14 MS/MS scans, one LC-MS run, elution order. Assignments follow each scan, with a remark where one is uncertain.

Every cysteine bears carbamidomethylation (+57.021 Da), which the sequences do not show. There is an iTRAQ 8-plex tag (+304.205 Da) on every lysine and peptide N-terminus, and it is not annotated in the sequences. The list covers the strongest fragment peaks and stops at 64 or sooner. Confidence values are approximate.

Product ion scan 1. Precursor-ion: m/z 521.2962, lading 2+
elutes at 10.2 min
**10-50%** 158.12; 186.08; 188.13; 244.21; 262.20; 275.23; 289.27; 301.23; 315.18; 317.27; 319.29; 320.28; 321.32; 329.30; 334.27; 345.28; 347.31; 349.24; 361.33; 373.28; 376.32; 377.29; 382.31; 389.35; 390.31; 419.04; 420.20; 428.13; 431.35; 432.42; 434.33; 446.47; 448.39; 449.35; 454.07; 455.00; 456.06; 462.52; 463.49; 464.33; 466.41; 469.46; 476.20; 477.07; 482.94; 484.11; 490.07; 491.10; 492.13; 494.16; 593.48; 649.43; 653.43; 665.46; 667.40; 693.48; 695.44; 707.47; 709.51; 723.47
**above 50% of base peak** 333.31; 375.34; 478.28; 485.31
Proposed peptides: no peptide assigned

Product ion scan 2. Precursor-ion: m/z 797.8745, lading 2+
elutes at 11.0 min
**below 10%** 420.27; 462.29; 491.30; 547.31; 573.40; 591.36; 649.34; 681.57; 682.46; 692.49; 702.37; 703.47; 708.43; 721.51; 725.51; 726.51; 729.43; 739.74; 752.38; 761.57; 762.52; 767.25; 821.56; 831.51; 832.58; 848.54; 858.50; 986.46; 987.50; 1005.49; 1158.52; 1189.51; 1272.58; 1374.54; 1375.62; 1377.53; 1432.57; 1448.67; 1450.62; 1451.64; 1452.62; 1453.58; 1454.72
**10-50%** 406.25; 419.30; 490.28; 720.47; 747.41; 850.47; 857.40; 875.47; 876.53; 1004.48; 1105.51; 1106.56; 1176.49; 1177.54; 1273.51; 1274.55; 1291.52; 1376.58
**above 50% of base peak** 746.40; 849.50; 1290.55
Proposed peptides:
- NATEEPNECAR [99%]
Modified residues: only the fixed ones
Mass error: -1.0 ppm
Matched intensity: 67%
Annotation:
406.25,y3+
419.30,b1+
420.27,b1+ isotope
462.29,a2+
490.28,b2+
491.30,b2+ isotope
573.40,b3-H2O+
591.36,b3+
649.34,y5+
692.49,a4+
702.37,b4-H2O+
720.47,b4+
721.51,b4+ isotope
729.43,y6-NH3+
746.40,y6+
747.41,y6+ isotope
821.56,a5+
831.51,b5-H2O+
832.58,b5-NH3+
849.50,b5+
850.47,b5+ isotope
857.40,y7-H2O+
875.47,y7+
876.53,y7+ isotope
986.46,y8-H2O+
1004.48,y8+
1005.49,y8+ isotope
1105.51,y9+
1106.56,y9+ isotope
1158.52,y10-H2O+
1176.49,y10+
1177.54,y10+ isotope
1189.51,b8+

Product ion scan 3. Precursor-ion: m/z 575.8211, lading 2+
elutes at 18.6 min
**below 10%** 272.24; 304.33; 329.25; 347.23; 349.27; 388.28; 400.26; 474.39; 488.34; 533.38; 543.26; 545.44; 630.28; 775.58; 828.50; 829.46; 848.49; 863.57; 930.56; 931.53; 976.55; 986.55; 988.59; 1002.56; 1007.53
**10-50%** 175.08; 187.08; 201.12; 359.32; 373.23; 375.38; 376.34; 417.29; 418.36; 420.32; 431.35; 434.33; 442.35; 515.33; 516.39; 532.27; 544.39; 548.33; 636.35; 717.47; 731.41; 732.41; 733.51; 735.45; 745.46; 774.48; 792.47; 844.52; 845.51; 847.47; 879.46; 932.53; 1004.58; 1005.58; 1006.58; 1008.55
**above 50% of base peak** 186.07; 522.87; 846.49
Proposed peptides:
- TAAEDAIR [85%]
Modified residues: only the fixed ones
Mass error: -1.7 ppm
Matched intensity: 15%
Annotation:
175.08,y1+
359.32,y3+
373.23,y7++
474.39,y4+
548.33,b3+
745.46,y7+
774.48,b5-H2O+
775.58,b5-H2O+ isotope
792.47,b5+
845.51,b6-H2O+
863.57,b6+
976.55,b7+

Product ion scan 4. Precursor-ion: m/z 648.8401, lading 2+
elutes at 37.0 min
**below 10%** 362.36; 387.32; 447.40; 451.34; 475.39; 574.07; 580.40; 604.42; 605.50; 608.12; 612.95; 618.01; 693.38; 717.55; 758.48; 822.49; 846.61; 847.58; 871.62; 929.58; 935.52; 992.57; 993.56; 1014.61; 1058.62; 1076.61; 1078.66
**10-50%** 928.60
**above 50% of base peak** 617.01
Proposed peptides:
- GLEIEM[Oxidation]ER [90%]
Modified residues: oxidation on M6
Mass error: -3.2 ppm
Matched intensity: 15%
Annotation:
362.36,b1+
447.40,a2+
451.34,y3+
475.39,b2+
604.42,b3+
605.50,b3+ isotope
693.38,y5+
717.55,b4+
822.49,y6+
846.61,b5+
847.58,b5+ isotope

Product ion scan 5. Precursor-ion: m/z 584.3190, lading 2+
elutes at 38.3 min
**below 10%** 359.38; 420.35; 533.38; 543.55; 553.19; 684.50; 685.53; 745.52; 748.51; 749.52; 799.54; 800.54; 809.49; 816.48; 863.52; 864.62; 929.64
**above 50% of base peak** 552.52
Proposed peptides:
- DLM[Oxidation]EAIR [55%]
- DIPSFER [35%]
Different peptides fit this precursor.
Annotation, assuming the first:
359.38,y3+
420.35,b1+
533.38,b2+
748.51,y6+
749.52,y6+ isotope
809.49,b4+
863.52,b5-NH3+
864.62,b5-NH3+ isotope

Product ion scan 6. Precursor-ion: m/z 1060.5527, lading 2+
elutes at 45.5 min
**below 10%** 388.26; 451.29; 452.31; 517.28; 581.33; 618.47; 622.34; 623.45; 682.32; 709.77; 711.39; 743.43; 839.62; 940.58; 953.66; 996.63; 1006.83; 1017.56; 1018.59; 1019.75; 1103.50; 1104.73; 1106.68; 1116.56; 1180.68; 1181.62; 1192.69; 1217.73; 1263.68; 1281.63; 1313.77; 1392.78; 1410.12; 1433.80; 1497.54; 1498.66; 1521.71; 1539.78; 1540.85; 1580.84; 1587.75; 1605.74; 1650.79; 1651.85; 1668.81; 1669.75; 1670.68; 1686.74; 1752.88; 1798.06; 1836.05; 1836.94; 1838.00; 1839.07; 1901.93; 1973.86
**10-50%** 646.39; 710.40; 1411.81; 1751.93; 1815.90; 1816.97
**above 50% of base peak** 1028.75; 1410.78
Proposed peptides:
- M[Oxidation]EEPPIYTSETAK [99%]
Modified residues: oxidation on M1
Mass error: -2.8 ppm
Matched intensity: 43%
Annotation:
451.29,y1+
452.31,b1+
581.33,b2+
623.45,y3+
682.32,a3+
710.40,b3+
711.39,b3+ isotope
839.62,y5+
940.58,y6+
1017.56,b6+
1018.59,b6+ isotope
1103.50,y7+
1180.68,b7+
1181.62,b7+ isotope
1263.68,b8-H2O+
1281.63,b8+
1313.77,y9+
1392.78,y10-H2O+
1410.78,y10+
1411.81,y10+ isotope
1539.78,y11+
1540.85,y11+ isotope
1580.84,b11-H2O+
1668.81,y12+
1669.75,b12+
1670.68,b12+ isotope

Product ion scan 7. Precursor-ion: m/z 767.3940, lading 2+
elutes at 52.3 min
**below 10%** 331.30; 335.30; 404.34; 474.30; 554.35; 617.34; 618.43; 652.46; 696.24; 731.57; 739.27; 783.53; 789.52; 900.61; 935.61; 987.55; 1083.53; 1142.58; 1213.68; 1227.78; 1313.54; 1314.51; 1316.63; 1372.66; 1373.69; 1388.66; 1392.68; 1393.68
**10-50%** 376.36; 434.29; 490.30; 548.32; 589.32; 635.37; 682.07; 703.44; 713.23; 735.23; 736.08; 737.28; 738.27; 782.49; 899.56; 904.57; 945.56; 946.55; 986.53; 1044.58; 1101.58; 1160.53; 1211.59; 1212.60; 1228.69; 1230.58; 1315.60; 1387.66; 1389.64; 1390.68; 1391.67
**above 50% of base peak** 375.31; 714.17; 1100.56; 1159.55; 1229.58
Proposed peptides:
- ENSFYVDTVR [99%]
Modified residues: only the fixed ones
Mass error: -2.8 ppm
Matched intensity: 44%
Annotation:
375.31,y3+
376.36,y3+ isotope
434.29,b1+
490.30,y4+
548.32,b2+
589.32,y5+
617.34,b3-H2O+
635.37,b3+
782.49,b4+
783.53,b4+ isotope
899.56,y7+
900.61,y7+ isotope
945.56,b5+
946.55,b5+ isotope
986.53,y8+
987.55,y8+ isotope
1044.58,b6+
1083.53,y9-NH3+
1100.56,y9+
1101.58,y9+ isotope
1142.58,b7-NH3+
1159.55,b7+
1160.53,b7+ isotope

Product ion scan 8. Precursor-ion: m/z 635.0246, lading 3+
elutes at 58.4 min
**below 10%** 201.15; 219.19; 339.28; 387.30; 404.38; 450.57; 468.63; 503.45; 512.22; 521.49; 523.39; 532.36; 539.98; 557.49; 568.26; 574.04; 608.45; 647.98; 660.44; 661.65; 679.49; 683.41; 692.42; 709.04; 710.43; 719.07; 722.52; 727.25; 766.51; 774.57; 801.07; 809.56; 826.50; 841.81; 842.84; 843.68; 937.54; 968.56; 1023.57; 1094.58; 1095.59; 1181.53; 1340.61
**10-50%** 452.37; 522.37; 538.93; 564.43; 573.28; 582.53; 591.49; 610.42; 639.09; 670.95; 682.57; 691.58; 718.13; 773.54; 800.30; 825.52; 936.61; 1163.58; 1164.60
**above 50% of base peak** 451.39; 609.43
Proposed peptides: unassigned

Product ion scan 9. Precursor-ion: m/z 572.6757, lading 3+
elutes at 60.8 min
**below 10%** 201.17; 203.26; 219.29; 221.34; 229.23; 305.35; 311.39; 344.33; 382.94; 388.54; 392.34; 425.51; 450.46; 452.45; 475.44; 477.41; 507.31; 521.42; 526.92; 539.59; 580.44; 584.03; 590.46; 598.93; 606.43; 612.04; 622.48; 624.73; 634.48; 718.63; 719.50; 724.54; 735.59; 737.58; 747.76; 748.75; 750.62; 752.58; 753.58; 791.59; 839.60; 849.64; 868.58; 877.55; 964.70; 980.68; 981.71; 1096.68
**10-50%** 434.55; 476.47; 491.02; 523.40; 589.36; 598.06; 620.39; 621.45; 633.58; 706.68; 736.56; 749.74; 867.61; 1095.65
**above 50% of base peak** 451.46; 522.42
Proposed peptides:
- VTYAELNVAK [99%]
Modified residues: only the fixed ones
Mass error: -1.5 ppm
Matched intensity: 54%
Annotation:
451.46,y1+
452.45,y1+ isotope
522.42,y2+
523.40,y2+ isotope
598.06,b8++
621.45,y3+
622.48,y3+ isotope
633.58,b9++
868.58,b5+
1095.65,b7+
1096.68,b7+ isotope

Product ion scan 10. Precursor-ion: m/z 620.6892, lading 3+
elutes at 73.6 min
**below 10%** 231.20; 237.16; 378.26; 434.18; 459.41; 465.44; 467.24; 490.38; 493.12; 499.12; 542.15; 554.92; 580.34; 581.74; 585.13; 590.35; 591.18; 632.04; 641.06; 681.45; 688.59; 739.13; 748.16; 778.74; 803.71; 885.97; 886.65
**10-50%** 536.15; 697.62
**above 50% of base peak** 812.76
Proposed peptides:
- EKLEATITEFA [99%]
Modified residues: only the fixed ones
Mass error: -2.4 ppm
Matched intensity: 75%
Annotation:
237.16,y2+
467.24,y4+
490.38,b3++
554.92,b4++
580.34,y5+
590.35,b5++
632.04,b6-H2O++
641.06,b6++
681.45,y6+
688.59,b7-H2O++
697.62,b7++
739.13,b8-H2O++
748.16,b8++
803.71,b9-H2O++
812.76,b9++
885.97,b10++

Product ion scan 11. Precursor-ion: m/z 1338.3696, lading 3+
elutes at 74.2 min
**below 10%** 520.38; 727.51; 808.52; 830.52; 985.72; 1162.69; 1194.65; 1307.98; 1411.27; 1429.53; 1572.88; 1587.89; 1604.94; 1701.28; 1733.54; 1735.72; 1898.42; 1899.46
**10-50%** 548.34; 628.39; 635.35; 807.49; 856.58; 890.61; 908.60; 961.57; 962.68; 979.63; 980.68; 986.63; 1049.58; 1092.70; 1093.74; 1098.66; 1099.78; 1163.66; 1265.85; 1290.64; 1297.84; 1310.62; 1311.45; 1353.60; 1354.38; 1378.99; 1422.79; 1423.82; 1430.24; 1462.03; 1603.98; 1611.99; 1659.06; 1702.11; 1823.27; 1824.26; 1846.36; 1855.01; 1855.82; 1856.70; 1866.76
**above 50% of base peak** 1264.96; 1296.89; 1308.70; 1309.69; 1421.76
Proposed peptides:
- SGVSTATAITDIPSGNLAGSGEAGKLEEVM[Oxidation]QELR [90%]
Modified residues: oxidation on M30
Mass error: -0.4 ppm
Matched intensity: 53%
Annotation:
520.38,a3+
548.34,b3+
635.35,b4+
807.49,b6+
808.52,b6+ isotope
890.61,b7-H2O+
908.60,b7+
961.57,b8-H2O+
962.68,b8-H2O+ isotope
979.63,b8+
980.68,b8+ isotope
1049.58,y8+
1092.70,b9+
1093.74,b9+ isotope
1162.69,y9+
1290.64,b11-H2O+
1296.89,y22++
1308.70,b11+
1309.69,b11+ isotope
1353.60,y23++
1421.76,b12+
1422.79,b12+ isotope
1587.89,b14-H2O+
1603.98,y28++
1611.99,b28++
1733.54,y31++

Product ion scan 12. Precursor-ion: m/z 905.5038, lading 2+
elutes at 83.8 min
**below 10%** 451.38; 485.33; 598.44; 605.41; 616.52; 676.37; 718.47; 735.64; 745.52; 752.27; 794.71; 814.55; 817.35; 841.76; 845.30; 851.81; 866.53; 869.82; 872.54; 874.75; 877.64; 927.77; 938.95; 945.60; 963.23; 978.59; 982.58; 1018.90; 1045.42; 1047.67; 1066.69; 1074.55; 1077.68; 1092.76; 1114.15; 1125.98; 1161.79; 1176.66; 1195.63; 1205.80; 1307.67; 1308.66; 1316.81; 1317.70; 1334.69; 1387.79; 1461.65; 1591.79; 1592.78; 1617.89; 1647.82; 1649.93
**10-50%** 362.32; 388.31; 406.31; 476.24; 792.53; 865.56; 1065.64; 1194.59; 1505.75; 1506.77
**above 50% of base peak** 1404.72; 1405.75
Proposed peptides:
- TPIESLFIEATER [90%]
Modified residues: only the fixed ones
Mass error: +5.7 ppm
Matched intensity: 54%
Annotation:
388.31,y3-NH3+
406.31,b1+
476.24,y4+
485.33,b2-H2O+
598.44,b3-H2O+
605.41,y5+
616.52,b3+
718.47,y6+
745.52,b4+
814.55,b5-H2O+
865.56,y7+
866.53,y7+ isotope
945.60,b6+
978.59,y8+
1047.67,y9-H2O+
1065.64,y9+
1066.69,y9+ isotope
1074.55,b7-H2O+
1092.76,b7+
1176.66,y10-H2O+
1194.59,y10+
1195.63,y10+ isotope
1205.80,b8+
1307.67,y11+
1308.66,y11+ isotope
1316.81,b9-H2O+
1334.69,b9+
1404.72,y12+
1617.89,b12-H2O+

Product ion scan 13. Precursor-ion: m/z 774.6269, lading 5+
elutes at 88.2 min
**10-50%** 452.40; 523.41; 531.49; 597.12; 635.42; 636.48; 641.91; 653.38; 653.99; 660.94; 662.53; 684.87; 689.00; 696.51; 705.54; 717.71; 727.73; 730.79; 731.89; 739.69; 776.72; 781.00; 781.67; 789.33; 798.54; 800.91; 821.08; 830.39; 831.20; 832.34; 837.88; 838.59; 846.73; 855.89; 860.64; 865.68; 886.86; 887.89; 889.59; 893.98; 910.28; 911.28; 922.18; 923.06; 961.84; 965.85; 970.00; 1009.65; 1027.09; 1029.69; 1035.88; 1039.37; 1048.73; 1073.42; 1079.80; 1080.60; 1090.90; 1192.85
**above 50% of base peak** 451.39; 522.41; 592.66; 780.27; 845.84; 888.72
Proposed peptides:
- LSTVASTDILATVLEEM[Oxidation]PPFPERESSILAK [90%]
Modified residues: oxidation on M17
Mass error: -0.6 ppm
Matched intensity: 30%
Annotation:
451.39,y1+
452.40,y1+ isotope
522.41,y2+
523.41,y2+ isotope
635.42,y3+
636.48,y3+ isotope
705.54,b4+
717.71,y10++
727.73,y16+++
776.72,b5+
798.54,y18+++
910.28,b15++
1079.80,b8+
1080.60,b8+ isotope
1090.90,y16++
1192.85,b9+

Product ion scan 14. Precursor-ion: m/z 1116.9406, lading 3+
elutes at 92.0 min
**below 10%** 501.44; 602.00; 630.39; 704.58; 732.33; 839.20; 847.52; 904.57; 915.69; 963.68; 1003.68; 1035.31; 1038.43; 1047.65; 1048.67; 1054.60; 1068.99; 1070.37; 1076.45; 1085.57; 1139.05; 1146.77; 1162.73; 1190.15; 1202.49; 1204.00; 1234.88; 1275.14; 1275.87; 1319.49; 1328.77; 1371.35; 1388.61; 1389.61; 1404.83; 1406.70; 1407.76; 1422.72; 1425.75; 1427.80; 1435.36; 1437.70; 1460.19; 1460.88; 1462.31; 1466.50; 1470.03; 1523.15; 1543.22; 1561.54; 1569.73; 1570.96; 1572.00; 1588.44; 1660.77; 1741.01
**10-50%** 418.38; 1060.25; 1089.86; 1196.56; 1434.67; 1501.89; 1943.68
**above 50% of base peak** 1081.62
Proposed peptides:
- GPDASPFLLGLLTNELPLSGPPAGATQPSAR [60%]
Annotation:
732.33,b5+
915.69,b15++
1089.86,b8+
1196.56,y13+
1202.49,b9+
1406.70,y15+
1501.89,y16-H2O+

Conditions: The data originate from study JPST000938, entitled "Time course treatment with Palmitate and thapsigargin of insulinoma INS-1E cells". Derived from Rattus rattus. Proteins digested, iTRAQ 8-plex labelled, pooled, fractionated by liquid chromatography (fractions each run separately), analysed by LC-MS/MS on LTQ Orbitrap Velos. Sample details: material: INS-1E insulinoma cells; strain: INS-1E. The proteins were cleaved with trypsin. Tandem mass spectra were obtained on LTQ Orbitrap Velos by means of CID fragmentation. Fragment m/z values are accurate only to about 0.5.